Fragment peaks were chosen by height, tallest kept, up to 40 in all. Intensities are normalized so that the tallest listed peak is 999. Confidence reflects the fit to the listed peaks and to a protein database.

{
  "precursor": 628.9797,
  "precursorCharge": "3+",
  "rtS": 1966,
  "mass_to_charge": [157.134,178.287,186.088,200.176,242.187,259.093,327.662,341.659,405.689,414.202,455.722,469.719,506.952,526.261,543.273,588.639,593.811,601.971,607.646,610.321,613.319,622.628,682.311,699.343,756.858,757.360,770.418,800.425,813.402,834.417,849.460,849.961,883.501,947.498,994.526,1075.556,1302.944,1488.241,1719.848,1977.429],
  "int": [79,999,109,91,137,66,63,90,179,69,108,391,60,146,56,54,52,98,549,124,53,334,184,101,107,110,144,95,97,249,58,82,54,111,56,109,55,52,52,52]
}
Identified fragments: b6^2+ at 341.66; b7^2+ at 405.69; b8^2+ at 469.72; b9^2+ at 526.26; p-CH4SO^3+ at 607.65; b6 at 682.31; y7-CH4SO at 770.42; y7 at 834.42; y8-CH4SO at 883.50; y8 at 947.50; y9 at 1075.56
Plausible peptides: {"GREMAHQQIGM[Oxidation]EVLNR": "90%"}
Chemical formula: C76H129N27O25S2
Theoretical neutral mass: 1883.9094 Da
Mass error: +4.2 ppm
Intensity explained: 39%
Bond coverage: 4 of 15
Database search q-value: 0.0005
Order not shown by the fragments: G1-H6, G10-R16

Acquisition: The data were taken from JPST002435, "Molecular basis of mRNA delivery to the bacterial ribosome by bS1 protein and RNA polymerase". Species sampled: Escherichia coli. Experimental condition: fraction: peptide SEC fraction 10. The protease used was trypsin. Acquisition details: instrument Orbitrap Fusion Lumos, fragmentation HCD.